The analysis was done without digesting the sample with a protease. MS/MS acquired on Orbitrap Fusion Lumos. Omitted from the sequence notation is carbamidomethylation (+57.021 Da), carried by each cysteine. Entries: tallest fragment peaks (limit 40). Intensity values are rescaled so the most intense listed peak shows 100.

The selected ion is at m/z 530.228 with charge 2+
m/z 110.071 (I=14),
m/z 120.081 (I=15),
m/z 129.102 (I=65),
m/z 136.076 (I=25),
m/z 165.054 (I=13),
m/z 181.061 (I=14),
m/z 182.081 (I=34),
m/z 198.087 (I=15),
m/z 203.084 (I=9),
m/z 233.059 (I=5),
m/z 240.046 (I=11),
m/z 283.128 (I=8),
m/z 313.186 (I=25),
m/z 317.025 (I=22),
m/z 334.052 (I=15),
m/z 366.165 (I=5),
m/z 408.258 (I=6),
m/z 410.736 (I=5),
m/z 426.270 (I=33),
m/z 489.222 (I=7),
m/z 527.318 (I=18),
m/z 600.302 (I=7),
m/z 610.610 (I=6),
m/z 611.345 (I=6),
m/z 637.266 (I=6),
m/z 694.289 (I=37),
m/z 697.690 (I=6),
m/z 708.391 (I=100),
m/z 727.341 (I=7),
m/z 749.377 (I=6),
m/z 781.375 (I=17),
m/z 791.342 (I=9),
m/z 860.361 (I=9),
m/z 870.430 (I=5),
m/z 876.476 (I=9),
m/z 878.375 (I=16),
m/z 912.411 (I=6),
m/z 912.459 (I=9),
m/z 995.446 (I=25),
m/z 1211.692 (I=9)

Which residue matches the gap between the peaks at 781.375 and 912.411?
Observed difference: 131.036. Matching residue: methionine (M). Residue mass: 131.040.

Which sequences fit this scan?
M[Oxidation]MKTEGPSY (85%) / MM[Oxidation]KTEGPSY (15%)
The doubt is over which residue is modified.

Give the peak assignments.
immonium Y (136.08), y1 (182.08), y3 (366.17), b5 (637.27), b6 (694.29), b7-CH4SO (727.34), y7 (781.38), b7 (791.34), b8-H2O (860.36), b8 (878.38), y8 (912.41)

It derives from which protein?
Cyclin-K (CCNK, O75909, Homo sapiens), residues 450 to 458.

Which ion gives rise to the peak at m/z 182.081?
That's y1 at m/z 182.081, in other words the last residue (Y), charge 1+.